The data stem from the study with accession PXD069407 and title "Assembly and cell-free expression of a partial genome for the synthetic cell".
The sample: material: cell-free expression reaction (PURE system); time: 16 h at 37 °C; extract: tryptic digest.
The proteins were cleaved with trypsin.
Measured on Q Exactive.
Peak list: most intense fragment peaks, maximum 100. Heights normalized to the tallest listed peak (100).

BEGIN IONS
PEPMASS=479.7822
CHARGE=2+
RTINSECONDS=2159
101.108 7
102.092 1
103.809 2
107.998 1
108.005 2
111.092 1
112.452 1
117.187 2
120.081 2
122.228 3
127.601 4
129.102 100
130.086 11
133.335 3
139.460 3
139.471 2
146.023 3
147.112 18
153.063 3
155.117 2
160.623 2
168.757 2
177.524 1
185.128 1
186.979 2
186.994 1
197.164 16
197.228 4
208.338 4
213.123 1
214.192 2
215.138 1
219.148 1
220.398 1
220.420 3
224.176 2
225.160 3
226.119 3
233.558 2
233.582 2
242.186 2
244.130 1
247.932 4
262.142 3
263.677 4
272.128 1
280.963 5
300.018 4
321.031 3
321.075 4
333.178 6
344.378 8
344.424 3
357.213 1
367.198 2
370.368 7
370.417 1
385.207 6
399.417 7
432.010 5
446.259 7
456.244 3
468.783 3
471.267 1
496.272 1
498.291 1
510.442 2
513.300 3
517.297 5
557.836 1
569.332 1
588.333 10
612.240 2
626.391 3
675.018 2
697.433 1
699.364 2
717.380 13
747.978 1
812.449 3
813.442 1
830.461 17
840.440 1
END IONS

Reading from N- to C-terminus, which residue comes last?
K, lysine.

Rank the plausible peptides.
KIEAALADK
ID confidence: secure

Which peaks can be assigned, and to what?
101.108,a1
129.102,y1-H2O
130.086,y1-NH3
147.112,y1
213.123,b4-NH3^2
214.192,a2
224.176,b2-H2O
225.160,b2-NH3
242.186,b2
244.130,y2-H2O
262.142,y2
333.178,y3
385.207,internal-IEAA
446.259,y4
471.267,precursor-NH3^2
496.272,b5-NH3
513.300,b5
517.297,y5
588.333,y6
626.391,b6
697.433,b7
699.364,y7-H2O
717.380,y7
812.449,b8
813.442,y8-NH3
830.461,y8

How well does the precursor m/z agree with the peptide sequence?
From the calculated m/z, 479.7820, an error of +0.4 ppm follows.

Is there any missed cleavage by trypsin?
Yes, 1: after K1.